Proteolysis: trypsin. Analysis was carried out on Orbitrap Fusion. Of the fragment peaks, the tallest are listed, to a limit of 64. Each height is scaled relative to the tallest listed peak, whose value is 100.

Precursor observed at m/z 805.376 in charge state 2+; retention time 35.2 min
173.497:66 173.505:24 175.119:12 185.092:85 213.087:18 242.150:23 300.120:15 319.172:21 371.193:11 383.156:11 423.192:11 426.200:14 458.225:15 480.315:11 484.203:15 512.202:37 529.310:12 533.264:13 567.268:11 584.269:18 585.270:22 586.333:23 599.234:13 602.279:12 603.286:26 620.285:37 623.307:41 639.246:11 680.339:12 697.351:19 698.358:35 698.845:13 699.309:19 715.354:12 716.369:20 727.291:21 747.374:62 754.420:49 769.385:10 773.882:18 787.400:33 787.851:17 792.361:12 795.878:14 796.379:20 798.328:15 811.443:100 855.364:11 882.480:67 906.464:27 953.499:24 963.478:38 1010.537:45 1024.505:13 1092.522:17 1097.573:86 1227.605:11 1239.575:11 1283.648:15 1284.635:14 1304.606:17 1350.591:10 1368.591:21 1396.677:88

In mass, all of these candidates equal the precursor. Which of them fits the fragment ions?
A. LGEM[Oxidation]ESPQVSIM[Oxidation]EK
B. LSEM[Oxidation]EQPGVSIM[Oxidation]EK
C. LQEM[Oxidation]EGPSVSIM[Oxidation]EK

C, i.e. LQEM[Oxidation]EGPSVSIM[Oxidation]EK. Matched b and y ions per candidate: 2 for A, 2 for B and 10 for C.

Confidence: 99%
What each peak is:
242.15  b2
371.19  b3
423.19  y3
620.29  y11²⁺
623.31  y5
796.38  parent-H2O²⁺
906.46  y8
963.48  y9
1092.52  y10
1239.58  y11
1304.61  y12-CH4SO
1350.59  y12-H2O
1368.59  y12